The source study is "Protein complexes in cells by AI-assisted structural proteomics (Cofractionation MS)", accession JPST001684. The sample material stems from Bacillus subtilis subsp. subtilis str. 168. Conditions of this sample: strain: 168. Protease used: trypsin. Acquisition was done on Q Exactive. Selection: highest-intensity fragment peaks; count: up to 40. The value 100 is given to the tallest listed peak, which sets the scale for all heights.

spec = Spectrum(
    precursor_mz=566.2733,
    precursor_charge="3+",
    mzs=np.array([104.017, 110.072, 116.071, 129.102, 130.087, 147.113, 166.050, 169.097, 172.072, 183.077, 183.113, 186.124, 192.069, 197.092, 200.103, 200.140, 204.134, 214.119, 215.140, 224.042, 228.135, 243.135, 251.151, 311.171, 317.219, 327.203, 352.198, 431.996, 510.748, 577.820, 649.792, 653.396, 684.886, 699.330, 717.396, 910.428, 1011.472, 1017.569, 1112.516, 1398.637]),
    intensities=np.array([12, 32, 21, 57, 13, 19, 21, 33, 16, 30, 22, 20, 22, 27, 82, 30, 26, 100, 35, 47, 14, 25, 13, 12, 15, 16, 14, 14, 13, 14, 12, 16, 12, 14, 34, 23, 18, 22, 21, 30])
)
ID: AQVE(me)E(me)TTSEFDREK (prob. 0.40); else something unlisted (prob. 0.60)
Fragment assignments: y1-H2O at 129.102 | y1-NH3 at 130.087 | y1 at 147.113 | b2-NH3 at 183.077 | b2 at 200.103 | y7 at 910.428 | y8 at 1011.472 | y9 at 1112.516 | y11 at 1398.637